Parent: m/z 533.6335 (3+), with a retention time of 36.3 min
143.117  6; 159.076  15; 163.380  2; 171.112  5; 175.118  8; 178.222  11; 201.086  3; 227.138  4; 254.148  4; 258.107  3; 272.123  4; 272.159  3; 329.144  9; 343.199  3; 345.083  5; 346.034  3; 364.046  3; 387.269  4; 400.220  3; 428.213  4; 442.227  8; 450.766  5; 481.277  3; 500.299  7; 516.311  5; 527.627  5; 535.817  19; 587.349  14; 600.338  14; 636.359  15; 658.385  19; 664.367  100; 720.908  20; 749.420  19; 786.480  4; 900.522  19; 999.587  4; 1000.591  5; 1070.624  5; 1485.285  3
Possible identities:
1) TGLGAEAVNKAAEIVR	0.99
PTMs: none
Elemental formula: C68H119N21O23
Monoisotopic mass: 1597.8788 Da
Matched intensity: 84%
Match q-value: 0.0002
Taxon: Mycolicibacterium smegmatis
Neutral mass: 1597.879 Da
Annotated peaks:
664.367  y13++
720.908  y14++
900.522  y8+
658.385  y6+
749.420  y15++
535.817  y10++
159.076  b2+
600.338  y11++
587.349  y5+
329.144  internal-GAEA
175.118  y1+
500.299  y9++
143.117  internal-GL-CO
171.112  internal-GL
1070.624  y10+
1000.591  y9+ 13C
516.311  y4+
527.627  parent-H2O+++
450.766  y8++
272.123  internal-AEA
786.480  y7+
999.587  y9+
254.148  b3-H2O+
387.269  y3+
272.159  b3+
258.107  internal-GAE
201.086  internal-AE
400.220  b5+

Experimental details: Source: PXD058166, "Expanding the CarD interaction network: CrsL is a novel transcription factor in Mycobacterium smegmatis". The sample was sourced from Mycolicibacterium smegmatis. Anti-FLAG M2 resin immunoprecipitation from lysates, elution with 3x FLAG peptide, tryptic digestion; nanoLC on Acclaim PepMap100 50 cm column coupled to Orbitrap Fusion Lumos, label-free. Sample details: material: cells; genotype: wild type (untagged); time: stationary phase (24 h); medium: Middlebrook 7H9 with 0.2% glycerol and 0.05% Tween 80; extract: anti-FLAG immunoprecipitation eluate. Enzymatic digestion was performed using trypsin. Fragmentation: HCD; instrument: Orbitrap Fusion Lumos.